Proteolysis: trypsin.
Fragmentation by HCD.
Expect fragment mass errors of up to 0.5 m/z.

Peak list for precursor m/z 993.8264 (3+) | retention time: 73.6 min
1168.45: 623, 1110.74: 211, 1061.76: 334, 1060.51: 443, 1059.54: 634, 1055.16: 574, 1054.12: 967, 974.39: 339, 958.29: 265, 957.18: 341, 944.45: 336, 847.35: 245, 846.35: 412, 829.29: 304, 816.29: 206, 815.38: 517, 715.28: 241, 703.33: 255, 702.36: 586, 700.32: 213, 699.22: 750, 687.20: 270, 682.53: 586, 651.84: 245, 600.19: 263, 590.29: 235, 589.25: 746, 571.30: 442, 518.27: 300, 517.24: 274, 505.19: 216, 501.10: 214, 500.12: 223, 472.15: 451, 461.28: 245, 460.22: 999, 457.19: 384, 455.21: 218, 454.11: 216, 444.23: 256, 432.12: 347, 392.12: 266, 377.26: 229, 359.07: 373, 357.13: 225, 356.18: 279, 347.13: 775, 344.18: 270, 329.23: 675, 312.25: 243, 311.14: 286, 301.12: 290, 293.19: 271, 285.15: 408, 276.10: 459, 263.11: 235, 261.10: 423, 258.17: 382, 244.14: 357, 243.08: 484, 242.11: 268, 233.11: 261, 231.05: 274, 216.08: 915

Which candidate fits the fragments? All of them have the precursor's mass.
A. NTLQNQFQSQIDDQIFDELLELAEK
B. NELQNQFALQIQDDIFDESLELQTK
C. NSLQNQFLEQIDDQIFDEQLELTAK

Choice A, NTLQNQFQSQIDDQIFDELLELAEK. The counts of b and y ions that match are 17 for A, 2 for B and 1 for C.

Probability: 99%
Annotation: 216.08 = b2, 276.10 = y2, 301.12 = a3, 311.14 = b3-H2O, 329.23 = b3, 347.13 = y3, 457.19 = b4, 460.22 = y4, 461.28 = y4 isotope, 571.30 = b5, 589.25 = y5, 590.29 = y5 isotope, 699.22 = b6, 700.32 = b6 isotope, 702.36 = y6, 703.33 = y6 isotope, 815.38 = y7, 816.29 = y7 isotope, 829.29 = b7-NH3, 846.35 = b7, 847.35 = b7 isotope, 944.45 = y8, 974.39 = b8, 1059.54 = y9, 1060.51 = y9 isotope